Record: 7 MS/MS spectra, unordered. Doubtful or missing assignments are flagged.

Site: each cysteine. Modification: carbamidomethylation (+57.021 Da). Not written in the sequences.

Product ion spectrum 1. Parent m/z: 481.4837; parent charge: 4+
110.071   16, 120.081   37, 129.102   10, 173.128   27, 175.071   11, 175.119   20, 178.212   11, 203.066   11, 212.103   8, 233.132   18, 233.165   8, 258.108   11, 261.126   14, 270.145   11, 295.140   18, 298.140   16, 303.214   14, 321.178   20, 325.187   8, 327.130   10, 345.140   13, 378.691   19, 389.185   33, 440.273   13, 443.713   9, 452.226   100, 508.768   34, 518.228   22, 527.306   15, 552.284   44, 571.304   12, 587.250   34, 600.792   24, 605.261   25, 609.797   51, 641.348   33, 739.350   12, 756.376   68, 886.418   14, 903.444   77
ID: M[+15.9949]LQESVDSLFDNSHKR at M+1 99%
Modifications: oxidation on M1 | Theoretical neutral mass: 1920.9000 Da
Annotated peaks: 175.119: y1+; 303.214: y2+; 440.273: y3+; 527.306: y4+; 641.348: y5+; 321.178: y5++; 756.376: y6+; 378.691: y6++; 903.444: y7+; 452.226: y7++; 508.768: y8++; 552.284: y9++; 609.797: y10++; 261.126: b2+; 389.185: b3+; 518.228: b4+; 605.261: b5+; 739.350: y6-NH3+; 886.418: y7-NH3+; 443.713: y7-NH3++; 600.792: y10-H2O++; 325.187: b3-CH4SO+; 587.250: b5-H2O+; 233.132: a2+; 175.071: int DS-CO; 203.066: int DS; 258.108: int QE; 327.130: int QES-H2O; 345.140: int QES; 110.071: imm. H; 120.081: imm. F

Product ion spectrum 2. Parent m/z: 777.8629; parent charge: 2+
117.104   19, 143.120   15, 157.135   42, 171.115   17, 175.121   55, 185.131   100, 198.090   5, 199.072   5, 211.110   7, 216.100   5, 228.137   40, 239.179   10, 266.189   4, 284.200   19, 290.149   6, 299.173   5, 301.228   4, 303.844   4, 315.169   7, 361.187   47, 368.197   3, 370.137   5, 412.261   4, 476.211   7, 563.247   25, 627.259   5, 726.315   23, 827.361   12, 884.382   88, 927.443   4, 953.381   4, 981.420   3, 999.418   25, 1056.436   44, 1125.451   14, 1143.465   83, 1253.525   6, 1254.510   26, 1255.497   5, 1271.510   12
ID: LAVQSGN[+0.9840]GTYSDADR 99%
Modifications: deamidation on N7 | Theoretical neutral mass: 1553.6958 Da
Annotated peaks: 175.121: y1+; 290.149: y2+; 361.187: y3+; 476.211: y4+; 563.247: y5+; 726.315: y6+; 827.361: y7+; 884.382: y8+; 999.418: y9+; 1056.436: y10+; 1143.465: y11+; 1271.510: y12+; 185.131: b2+; 284.200: b3+; 412.261: b4+; 1125.451: y11-H2O+; 1253.525: y12-H2O+; 1254.510: y12-NH3+; 627.259: y12-H2O++; 266.189: b3-H2O+; 157.135: a2+; 143.120: int AV-CO; 171.115: int AV; 198.090: int QS-H2O; 216.100: int QS; 228.137: int VQ; 299.173: int AVQ; 315.169: int VQS; 1255.497: y12-NH3+ isotope

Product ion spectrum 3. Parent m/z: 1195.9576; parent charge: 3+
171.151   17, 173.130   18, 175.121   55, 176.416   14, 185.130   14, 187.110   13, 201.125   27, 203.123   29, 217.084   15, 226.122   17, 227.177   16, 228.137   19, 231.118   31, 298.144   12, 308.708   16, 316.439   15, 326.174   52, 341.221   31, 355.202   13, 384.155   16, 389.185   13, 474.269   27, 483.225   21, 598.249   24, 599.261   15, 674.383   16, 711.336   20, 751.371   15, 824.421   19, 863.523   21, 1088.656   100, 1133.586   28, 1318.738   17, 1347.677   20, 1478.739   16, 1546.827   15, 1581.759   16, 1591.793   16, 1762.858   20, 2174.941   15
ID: no reliable match

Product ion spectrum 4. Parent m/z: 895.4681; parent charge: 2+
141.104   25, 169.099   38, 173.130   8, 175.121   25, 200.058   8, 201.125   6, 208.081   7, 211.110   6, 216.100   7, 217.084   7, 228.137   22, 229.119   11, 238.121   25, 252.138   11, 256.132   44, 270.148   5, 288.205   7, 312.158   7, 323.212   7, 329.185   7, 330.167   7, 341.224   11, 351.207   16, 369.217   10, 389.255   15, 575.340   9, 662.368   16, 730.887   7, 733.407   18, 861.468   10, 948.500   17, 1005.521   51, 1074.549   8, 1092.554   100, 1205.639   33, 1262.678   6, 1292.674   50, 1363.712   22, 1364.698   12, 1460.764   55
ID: INTPASLSGSQASWTLR at M+1 55% or IN[+0.9840]TPASLSGSQASWTLR 35%
Annotated peaks, taking the likeliest candidate: 175.121: y1+; 288.205: y2+; 389.255: y3+; 575.340: y4+; 662.368: y5+; 733.407: y6+; 861.468: y7+; 948.500: y8+; 1005.521: y9+; 1092.554: y10+; 1205.639: y11+; 1292.674: y12+; 1363.712: y13+; 1460.764: y14+; 730.887: y14++; 228.137: b2+; 329.185: b3+; 1074.549: y10-H2O+; 211.110: b2-NH3+; 312.158: b3-NH3+; 141.104: int PA-CO; 169.099: int PA; 173.130: int SL-CO; 201.125: int SL; 216.100: int NT; 238.121: int PAS-H2O; 252.138: int TPA-H2O; 256.132: int PAS; 270.148: int TPA; 369.217: int PASL; 1364.698: y13+ isotope

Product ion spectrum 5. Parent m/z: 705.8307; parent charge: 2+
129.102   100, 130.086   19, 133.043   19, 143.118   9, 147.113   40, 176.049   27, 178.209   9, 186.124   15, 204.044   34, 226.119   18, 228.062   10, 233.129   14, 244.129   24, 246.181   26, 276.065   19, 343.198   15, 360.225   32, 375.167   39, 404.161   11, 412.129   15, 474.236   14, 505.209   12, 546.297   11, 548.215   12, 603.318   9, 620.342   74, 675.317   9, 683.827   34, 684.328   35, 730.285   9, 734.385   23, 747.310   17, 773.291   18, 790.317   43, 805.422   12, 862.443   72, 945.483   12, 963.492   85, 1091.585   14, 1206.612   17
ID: [+42.0106]-CDKTGANPYNVK at M+2 99%
Modifications: acetylation on the N-terminus | Theoretical neutral mass: 1407.6453 Da
Annotated peaks: 147.113: y1+; 246.181: y2+; 360.225: y3+; 620.342: y5+; 734.385: y6+; 805.422: y7+; 862.443: y8+; 963.492: y9+; 1091.585: y10+; 546.297: y10++; 1206.612: y11+; 129.102: y1-H2O+; 130.086: y1-NH3+; 343.198: y3-NH3+; 603.318: y5-NH3+; 945.483: y9-H2O+; 244.129: int DK; 375.167: int NPY; 474.236: int PYNV; 133.043: imm. C(cam)

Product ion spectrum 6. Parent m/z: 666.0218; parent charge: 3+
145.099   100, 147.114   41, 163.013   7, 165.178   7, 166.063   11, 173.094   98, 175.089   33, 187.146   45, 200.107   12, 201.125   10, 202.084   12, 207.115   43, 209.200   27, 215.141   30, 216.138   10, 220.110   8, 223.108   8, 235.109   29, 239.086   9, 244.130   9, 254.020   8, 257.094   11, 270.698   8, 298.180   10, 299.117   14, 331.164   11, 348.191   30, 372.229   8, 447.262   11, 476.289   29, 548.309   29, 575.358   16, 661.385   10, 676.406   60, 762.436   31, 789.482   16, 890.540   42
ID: no confident match

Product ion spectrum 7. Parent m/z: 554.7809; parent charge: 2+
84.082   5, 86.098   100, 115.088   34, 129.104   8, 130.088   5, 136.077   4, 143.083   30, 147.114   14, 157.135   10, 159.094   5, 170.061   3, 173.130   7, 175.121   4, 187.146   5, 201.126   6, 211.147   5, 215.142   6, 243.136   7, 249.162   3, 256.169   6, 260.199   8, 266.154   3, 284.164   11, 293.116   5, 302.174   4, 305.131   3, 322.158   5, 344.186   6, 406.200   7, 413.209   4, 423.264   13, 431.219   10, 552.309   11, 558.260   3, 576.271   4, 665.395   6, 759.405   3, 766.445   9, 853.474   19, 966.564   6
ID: [+42.0106]-N[+0.9840]GVVSGEYLK 99%
Modifications: acetylation on the N-terminus and deamidation on N1 | Theoretical neutral mass: 1107.5448 Da
Annotated peaks: 147.114: y1+; 260.199: y2+; 423.264: y3+; 552.309: y4+; 413.209: b4+; 129.104: y1-H2O+; 130.088: y1-NH3+; 256.169: int GVV; 406.200: int EYL; 84.082: imm. K-NH3; 86.098: imm. L/I; 136.077: imm. Y

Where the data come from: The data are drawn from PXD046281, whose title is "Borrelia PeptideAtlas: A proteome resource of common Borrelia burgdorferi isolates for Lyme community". Organism: Borreliella burgdorferi.